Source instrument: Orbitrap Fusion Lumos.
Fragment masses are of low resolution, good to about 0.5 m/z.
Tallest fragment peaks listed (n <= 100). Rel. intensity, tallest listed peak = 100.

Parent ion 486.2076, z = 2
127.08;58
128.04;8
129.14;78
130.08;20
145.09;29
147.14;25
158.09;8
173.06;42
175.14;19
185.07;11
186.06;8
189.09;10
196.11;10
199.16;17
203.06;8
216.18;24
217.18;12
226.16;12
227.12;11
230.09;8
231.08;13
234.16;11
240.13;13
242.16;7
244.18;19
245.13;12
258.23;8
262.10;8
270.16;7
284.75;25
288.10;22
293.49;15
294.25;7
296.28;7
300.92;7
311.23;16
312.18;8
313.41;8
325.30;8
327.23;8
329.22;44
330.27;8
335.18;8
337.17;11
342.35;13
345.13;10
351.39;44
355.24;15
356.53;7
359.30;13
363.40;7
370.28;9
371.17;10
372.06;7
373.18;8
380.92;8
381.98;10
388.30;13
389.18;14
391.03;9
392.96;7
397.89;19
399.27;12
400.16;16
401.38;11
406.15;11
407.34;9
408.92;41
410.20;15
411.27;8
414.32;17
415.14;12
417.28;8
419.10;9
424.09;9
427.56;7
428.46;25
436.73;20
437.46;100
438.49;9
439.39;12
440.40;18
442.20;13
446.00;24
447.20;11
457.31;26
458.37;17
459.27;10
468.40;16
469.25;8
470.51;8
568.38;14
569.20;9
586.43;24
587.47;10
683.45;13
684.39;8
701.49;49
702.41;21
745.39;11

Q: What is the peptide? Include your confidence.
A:
1) GDDEKLS[+79.9663]K (prob. 99%)

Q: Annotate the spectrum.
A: 129.14 [y1-18], 145.09 [a2], 147.14 [y1], 173.06 [b2], 216.18 [y2-98], 270.16 [b3-18], 288.10 [b3], 329.22 [y3-98], 351.39 [y6-98^2], 408.92 [y7-98^2], 417.28 [b4], 437.46 [precursor-98^2], 457.31 [y4-98], 586.43 [y5-98], 587.47 [y5-98 M+1], 701.49 [y6-98], 702.41 [y6-98 M+1]

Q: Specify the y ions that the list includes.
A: y1.

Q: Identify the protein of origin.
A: Sodium channel protein type 9 subunit alpha (Scn9a, Q62205), residues 494 to 501.

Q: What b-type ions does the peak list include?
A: b2, b3 and b4.

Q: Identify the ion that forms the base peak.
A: The annotation at m/z 437.46 is precursor-98^2, which stands for the whole peptide after loss of phosphoric acid.